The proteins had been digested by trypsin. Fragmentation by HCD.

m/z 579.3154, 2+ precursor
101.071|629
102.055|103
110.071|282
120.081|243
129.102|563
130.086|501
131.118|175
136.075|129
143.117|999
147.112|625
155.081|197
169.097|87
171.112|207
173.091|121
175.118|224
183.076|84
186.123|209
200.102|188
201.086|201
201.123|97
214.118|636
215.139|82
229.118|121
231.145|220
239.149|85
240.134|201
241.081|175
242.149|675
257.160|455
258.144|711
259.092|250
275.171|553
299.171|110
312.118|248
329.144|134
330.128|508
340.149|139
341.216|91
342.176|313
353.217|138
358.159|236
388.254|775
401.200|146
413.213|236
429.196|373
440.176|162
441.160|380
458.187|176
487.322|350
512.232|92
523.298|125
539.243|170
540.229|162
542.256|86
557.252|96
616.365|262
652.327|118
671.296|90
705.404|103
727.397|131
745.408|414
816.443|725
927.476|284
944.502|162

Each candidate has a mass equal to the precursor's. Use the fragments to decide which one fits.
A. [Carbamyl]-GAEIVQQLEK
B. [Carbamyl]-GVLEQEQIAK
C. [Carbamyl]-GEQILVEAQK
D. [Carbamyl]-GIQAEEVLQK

Option D: [Carbamyl]-GIQAEEVLQK.

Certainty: 99%
Matched peaks: 388.254 -> y3, 816.443 -> y7, 258.144 -> y2-NH3, 242.149 -> internal IQ, 214.118 -> b2, 101.071 -> Imm-Q, 147.112 -> y1, 129.102 -> y1-H2O, 275.171 -> y2, 330.128 -> internal AEE, 130.086 -> y1-NH3, 257.160 -> y2-H2O, 745.408 -> y6, 429.196 -> internal AEEV, 487.322 -> y4, 342.176 -> b3, 927.476 -> y8-NH3, 616.365 -> y5, 259.092 -> internal EE, 312.118 -> internal AEE-H2O, 358.159 -> internal EEV, 413.213 -> b4, 186.123 -> a2, 201.086 -> internal AE, 200.102 -> internal QA, 458.187 -> internal QAEE, 241.081 -> internal EE-H2O, 944.502 -> y8, 340.149 -> internal EEV-H2O, 329.144 -> internal QAE, 727.397 -> y6-H2O, 229.118 -> internal EV, 173.091 -> internal AE-CO, 102.055 -> Imm-E, 201.123 -> internal EV-CO, 341.216 -> internal VLQ, 671.296 -> b6, 542.256 -> b5, 183.076 -> internal AE-H2O